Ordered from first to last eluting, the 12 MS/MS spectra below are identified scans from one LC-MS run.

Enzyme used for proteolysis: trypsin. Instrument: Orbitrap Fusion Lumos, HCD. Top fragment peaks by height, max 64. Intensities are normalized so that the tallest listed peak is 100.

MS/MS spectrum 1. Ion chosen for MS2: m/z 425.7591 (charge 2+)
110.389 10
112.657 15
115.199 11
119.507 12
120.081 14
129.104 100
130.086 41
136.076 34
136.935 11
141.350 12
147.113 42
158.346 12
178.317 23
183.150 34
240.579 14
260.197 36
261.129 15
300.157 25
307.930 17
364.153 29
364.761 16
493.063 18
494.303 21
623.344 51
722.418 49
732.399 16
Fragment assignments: y1 +K 147.113, y2 +L 260.197, y4 +AY 494.303, y5 +E 623.344, y6 +V 722.418, y1-18 129.104, y1-17 130.086, internal VEA 300.157, internal EAY 364.153, Y immonium 136.076
Proposed peptide: KVEAYLK
Est. probability: 0.99
Other contenders: none found
Modified residues: none; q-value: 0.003; Measured neutral mass: 849.504 Da

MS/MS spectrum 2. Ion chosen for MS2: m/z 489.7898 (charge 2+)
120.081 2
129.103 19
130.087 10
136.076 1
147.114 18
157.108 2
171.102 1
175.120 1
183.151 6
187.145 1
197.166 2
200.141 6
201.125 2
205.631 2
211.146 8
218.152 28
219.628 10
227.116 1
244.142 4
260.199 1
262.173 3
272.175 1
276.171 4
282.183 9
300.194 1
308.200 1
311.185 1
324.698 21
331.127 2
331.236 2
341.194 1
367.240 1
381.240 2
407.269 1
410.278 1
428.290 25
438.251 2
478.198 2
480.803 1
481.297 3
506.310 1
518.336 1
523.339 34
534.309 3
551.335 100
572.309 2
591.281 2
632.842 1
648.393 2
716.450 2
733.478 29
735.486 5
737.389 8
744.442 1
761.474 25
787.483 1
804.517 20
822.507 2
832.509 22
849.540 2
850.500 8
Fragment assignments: y1 +K 147.114, y2 +I 260.199, y3 +F 407.269, y6 +TND 737.389, b5 572.309, y1-18 129.103, y1-17 130.087, F immonium 120.081
Proposed peptide: KITNDFIK
Est. probability: 0.90
Other contenders: none found
Modified residues: none; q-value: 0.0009; Measured neutral mass: 977.565 Da
Probably mixed in: RSPPIPLAK (2+), giving y2 218.152, b2 244.142, y3 331.236, b3 341.194, y4 428.290, b4 438.251, b5 551.335, y7 735.486, b7 761.474, b8 832.509

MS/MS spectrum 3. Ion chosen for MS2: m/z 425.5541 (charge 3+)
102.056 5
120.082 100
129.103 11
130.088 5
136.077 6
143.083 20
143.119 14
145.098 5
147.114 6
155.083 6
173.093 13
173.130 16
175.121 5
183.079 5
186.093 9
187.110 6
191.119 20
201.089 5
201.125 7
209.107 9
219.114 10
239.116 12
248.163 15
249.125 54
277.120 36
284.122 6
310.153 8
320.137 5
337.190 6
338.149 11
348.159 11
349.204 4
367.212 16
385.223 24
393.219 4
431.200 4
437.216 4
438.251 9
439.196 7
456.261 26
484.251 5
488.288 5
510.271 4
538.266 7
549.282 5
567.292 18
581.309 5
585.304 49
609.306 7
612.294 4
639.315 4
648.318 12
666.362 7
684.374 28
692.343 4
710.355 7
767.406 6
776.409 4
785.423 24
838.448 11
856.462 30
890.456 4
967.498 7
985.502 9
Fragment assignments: y1 +K 147.114, y2 +T 248.163, y3 +H 385.223, y4 +A 456.261, y5 +E 585.304, y6 +V 684.374, y7 +T 785.423, y7^2 393.219, y8 +A 856.462, y9 +E 985.502, b2 +AA 143.083, y1-18 129.103, y1-17 130.088, y3-18 367.212, y4-18 438.251, y5-18 567.292, y6-18 666.362, y7-18 767.406, y8-18 838.448, y9-18 967.498, y9-18^2 484.251, internal AT-28 145.098, internal AT-18 155.083, internal AT 173.093, internal TV-28 173.130, internal EA-18 183.079, internal AF-28 191.119, internal EA 201.089, internal TV 201.125, internal AH 209.107, internal AF 219.114, internal HT 239.116, internal FE-28 249.125, internal FE 277.120, internal AHT 310.153, internal EAH-18 320.137, internal EAH 338.149, internal AFE 348.159, internal VEAH 437.216, internal EAHT 439.196, E immonium 102.056, F immonium 120.082
Proposed peptide: AAFEATVEAHTK
Est. probability: 0.99
Other contenders: none found
Modified residues: none; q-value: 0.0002; Measured neutral mass: 1273.640 Da

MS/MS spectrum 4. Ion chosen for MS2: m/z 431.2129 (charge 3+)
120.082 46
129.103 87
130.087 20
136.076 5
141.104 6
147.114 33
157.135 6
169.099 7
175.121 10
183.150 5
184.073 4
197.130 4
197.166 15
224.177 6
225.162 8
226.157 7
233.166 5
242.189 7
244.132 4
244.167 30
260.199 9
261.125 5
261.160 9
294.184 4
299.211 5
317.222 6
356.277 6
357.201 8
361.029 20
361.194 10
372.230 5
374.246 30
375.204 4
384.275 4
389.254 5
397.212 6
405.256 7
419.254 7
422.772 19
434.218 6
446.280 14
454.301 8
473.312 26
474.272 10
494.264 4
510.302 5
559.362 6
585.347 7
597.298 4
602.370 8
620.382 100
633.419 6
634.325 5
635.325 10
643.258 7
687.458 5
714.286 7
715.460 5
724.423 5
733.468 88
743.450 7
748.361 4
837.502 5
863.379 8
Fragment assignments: y1 +K 147.114, y2 +N 261.160, y3 +K 389.254, y6 +DED 748.361, y7 +D 863.379, y1-18 129.103, y1-17 130.087, y2-17 244.132, y3-17 372.230, F immonium 120.082
Proposed peptide: FPALDDEDKNK
Est. probability: 0.99
Other contenders: none found
Modified residues: none; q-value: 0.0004; Measured neutral mass: 1290.617 Da

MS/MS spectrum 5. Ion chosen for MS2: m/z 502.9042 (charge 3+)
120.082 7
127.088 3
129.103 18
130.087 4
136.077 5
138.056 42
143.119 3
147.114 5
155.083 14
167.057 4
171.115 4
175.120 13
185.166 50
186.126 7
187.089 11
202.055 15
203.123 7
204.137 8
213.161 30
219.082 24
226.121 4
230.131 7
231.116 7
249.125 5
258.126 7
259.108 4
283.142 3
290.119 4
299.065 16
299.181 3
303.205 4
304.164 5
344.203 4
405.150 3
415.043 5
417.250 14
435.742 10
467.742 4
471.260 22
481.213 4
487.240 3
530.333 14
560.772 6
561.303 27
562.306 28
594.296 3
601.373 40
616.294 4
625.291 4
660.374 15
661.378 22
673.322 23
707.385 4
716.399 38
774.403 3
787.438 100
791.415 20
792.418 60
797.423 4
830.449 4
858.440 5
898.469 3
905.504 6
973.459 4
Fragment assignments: y1 +K 147.114, y2 +G 204.137, y6 673.322, y8 +GK 858.440, y9^2 +D 487.240, y10^2 +F 560.772, y11^2 +E 625.291, b2 +AW 258.126, y1-18 129.103, y1-17 130.087, y2-18 186.126, y11-18^2 616.294, a2 230.131, F immonium 120.082
Proposed peptide: AWEFDGKPEENGK
Est. probability: 0.90
Other contenders: none found
Modified residues: none; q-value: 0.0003; Measured neutral mass: 1505.691 Da
Probably mixed in: VIMVGSGGVGK (2+), giving b2 213.161, y3 303.205, b3 344.203, y5 417.250, y7 561.303, y8 660.374, y9 791.415

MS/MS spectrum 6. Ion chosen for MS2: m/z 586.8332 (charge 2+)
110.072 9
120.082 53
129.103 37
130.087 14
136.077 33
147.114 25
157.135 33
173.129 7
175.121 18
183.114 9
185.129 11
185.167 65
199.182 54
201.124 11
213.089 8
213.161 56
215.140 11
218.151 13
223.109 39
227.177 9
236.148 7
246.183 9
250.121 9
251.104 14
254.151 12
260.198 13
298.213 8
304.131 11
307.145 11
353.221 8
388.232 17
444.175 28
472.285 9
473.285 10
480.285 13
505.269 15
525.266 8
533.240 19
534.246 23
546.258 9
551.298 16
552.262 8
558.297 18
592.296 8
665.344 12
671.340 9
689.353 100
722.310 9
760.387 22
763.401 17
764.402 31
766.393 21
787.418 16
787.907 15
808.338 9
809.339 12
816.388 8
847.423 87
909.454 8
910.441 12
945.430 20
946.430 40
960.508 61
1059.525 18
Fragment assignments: y1 +K 147.114, y2 +V 246.183, y5 +GSD 505.269, y6 +S 592.296, y7 +P 689.353, y8 +A 760.387, y9 +S 847.423, y10 +I 960.508, b2 +VL 213.161, y1-18 129.103, y1-17 130.087, y7-18 671.340, a2 185.167, internal PSGSD 444.175
Proposed peptide: VLISAPSGSDVK
Est. probability: 0.99
Other contenders: none found
Modified residues: none; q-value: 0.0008; Measured neutral mass: 1171.652 Da

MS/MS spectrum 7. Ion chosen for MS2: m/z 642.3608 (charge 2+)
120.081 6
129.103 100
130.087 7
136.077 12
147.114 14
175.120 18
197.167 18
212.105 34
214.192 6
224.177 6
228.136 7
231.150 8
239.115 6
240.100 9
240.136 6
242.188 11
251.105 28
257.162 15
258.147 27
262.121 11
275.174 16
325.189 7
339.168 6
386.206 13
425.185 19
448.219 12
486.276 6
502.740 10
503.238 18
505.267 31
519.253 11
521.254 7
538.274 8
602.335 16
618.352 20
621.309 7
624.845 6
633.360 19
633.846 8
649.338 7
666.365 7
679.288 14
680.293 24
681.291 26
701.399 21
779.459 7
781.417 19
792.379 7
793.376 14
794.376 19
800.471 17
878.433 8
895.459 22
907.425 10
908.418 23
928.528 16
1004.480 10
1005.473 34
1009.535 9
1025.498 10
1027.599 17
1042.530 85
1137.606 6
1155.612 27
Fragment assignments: y1 +K 147.114, y2 +Q 275.174, y4 +TE 505.267, y5 +L 618.352, y6 +Y 781.417, y7 +N 895.459, y8 +F 1042.530, y9 +I 1155.612, b2 +KI 242.188, b5 +FNY 666.365, b6 +L 779.459, b9 +TEQ 1137.606, y1-18 129.103, y1-17 130.087, y2-18 257.162, y2-17 258.147, y3-18 386.206, y7-17 878.433, y8-17 1025.498, b2-18 224.177, b4-17 486.276, b5-17 649.338, a2 214.192, precursor-18^2 633.360, precursor-17^2 633.846, internal FNY 425.185, internal IFNY 538.274, F immonium 120.081, Y immonium 136.077
Proposed peptide: KIFNYLTEQK
Est. probability: 0.99
Other contenders: none found
Modified residues: none; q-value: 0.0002; Measured neutral mass: 1282.707 Da
Probably mixed in: DYPNIC(cam)AGTDR (2+), giving y1 175.120, y4 448.219, y5 519.253, y6 679.288, y7 792.379

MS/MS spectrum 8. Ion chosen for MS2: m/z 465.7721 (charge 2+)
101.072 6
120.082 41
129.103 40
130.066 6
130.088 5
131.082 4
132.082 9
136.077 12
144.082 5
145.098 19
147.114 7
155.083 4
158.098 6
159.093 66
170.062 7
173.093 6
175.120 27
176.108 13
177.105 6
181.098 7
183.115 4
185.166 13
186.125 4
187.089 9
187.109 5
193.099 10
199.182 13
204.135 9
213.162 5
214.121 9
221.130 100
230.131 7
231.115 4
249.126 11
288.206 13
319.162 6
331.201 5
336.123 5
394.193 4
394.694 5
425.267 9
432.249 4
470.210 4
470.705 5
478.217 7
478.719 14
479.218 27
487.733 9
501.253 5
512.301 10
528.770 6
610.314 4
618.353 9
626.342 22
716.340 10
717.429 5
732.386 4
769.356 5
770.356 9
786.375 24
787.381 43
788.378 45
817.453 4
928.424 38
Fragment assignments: y1 +K 147.114, y2 +G 204.135, y3 +D 319.162, y4 +L 432.249, y6 +SV 618.353, b2 +VN 214.121, y1-18 129.103, y1-17 130.088, y2-17 187.109, a2 186.125
Proposed peptide: VNVSVLDGK
Est. probability: 0.90
Other contenders: none found
Modified residues: none; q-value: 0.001; Measured neutral mass: 929.530 Da

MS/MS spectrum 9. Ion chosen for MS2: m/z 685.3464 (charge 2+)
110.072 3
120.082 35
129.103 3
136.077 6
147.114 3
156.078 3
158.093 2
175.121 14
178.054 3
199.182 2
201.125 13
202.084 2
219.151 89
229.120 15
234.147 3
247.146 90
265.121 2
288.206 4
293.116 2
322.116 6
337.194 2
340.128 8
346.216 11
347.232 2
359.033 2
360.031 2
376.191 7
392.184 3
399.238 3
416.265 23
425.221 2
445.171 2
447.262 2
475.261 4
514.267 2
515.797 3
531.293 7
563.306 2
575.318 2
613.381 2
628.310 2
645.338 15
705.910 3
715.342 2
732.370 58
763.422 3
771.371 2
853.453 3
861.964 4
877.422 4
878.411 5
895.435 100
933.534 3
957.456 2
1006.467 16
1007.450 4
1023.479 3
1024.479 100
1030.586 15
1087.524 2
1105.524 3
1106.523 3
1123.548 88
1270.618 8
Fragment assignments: y1 +R 175.121, y2 +I 288.206, y3 +Q 416.265, y4 +D 531.293, y5 +N 645.338, y6 +S 732.370, y7 +Y 895.435, y8 +E 1024.479, y9 +V 1123.548, y10 +F 1270.618, b2 +VF 247.146, b3 +V 346.216, b4 +E 475.261, y1-17 158.093, y3-17 399.238, y4-17 514.267, y5-17 628.310, y6-17 715.342, y7-18 877.422, y7-17 878.411, y8-18 1006.467, y8-17 1007.450, y9-17 1106.523, a2 219.151, a4 447.262, internal VE-28 201.125, internal SN 202.084, internal VE 229.120, internal EY-28 265.121, internal EY 293.116, internal FVE 376.191, internal VEY 392.184, internal SNDQ 445.171, F immonium 120.082, Y immonium 136.077
Proposed peptide: VFVEYSNDQIR
Est. probability: 0.99
Other contenders: none found
Modified residues: none; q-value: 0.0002; Measured neutral mass: 1368.678 Da

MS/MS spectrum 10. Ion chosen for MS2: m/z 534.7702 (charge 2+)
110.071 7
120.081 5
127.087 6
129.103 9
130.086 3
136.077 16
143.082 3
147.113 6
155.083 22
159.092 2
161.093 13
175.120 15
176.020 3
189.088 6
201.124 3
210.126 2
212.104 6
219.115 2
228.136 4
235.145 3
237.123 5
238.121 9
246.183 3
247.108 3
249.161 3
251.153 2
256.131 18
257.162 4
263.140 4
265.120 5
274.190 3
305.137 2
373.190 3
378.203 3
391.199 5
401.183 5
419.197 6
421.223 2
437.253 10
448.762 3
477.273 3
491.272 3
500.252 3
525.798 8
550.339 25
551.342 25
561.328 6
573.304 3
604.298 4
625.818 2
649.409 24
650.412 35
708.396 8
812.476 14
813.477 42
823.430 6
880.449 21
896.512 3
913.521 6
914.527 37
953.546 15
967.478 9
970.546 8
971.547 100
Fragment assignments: y1 +K 147.113, y2 +V 246.183, y5 +SDL 561.328, y6 +F 708.396, y7 +D 823.430, y8 +G 880.449, y9 +S 967.478, b2 +TS 189.088, y1-18 129.103, y1-17 130.086, a2 161.093, F immonium 120.081
Proposed peptide: TSGDFSDLVK
Est. probability: 0.90
Other contenders: none found
Modified residues: none; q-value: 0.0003; Measured neutral mass: 1067.526 Da

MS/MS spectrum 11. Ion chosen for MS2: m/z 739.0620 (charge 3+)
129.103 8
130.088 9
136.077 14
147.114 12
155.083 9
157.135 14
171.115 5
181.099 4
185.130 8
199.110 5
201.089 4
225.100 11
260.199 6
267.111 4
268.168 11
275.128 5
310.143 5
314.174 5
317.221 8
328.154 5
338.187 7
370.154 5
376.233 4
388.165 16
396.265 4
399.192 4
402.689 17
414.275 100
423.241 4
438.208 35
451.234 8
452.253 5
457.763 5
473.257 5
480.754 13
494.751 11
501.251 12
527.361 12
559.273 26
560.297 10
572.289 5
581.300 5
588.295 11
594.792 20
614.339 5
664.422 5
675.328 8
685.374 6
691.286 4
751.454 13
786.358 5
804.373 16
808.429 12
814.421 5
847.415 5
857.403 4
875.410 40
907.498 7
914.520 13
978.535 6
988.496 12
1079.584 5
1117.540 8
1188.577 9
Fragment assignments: y1 +K 147.114, y2 +L 260.199, y3 +G 317.221, y4 +P 414.275, y5 +I 527.361, y6 +H 664.422, y7 +S 751.454, y7^2 376.233, y8 +Y 914.520, y8^2 457.763, b2 +AL 185.130, b3 +E 314.174, b4 +H 451.234, b5 +H 588.295, b6 +S 675.328, b7 +E 804.373, b7^2 402.689, b8 +A 875.410, b8^2 438.208, b9 +I 988.496, b9^2 494.751, b10 +E 1117.540, b10^2 559.273, b11 +A 1188.577, b11^2 594.792, y1-18 129.103, y1-17 130.088, y4-18 396.265, b7-18 786.358, b8-18 857.403, a2 157.135, a4 423.241, a5 560.297, a8 847.415, internal PG 155.083, internal GL 171.115, internal EA 201.089, internal HS 225.100, internal EH 267.111, internal IPG 268.168, internal HH 275.128, internal SHI 338.187, internal YSH-18 370.154, internal YSH 388.165, internal LYSH 501.251, Y immonium 136.077
Proposed peptide: ALEHHSEAIEALYSHIPGLK
Est. probability: 0.99
Other contenders: none found
Modified residues: none; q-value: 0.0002; Measured neutral mass: 2214.164 Da

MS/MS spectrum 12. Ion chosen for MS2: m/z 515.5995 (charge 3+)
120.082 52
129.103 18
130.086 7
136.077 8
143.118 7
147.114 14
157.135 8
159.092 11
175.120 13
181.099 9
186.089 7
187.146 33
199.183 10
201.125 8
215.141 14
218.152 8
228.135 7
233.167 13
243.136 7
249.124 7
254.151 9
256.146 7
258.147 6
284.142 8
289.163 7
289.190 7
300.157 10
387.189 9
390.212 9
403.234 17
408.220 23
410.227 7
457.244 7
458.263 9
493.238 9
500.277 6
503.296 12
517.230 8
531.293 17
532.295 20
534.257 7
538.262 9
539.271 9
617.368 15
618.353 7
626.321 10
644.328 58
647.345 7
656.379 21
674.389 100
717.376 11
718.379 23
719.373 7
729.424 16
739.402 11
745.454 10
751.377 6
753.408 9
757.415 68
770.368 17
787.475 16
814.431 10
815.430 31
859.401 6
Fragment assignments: y1 +K 147.114, y5 534.257, y6 +I 647.345, b7 751.377, y1-18 129.103, y1-17 130.086, y5-17 517.230, a2 201.125, F immonium 120.082
Proposed peptide: DLHSLGQFIQDGSK
Est. probability: 0.90
Other contenders: none found
Modified residues: none; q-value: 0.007; Measured neutral mass: 1543.777 Da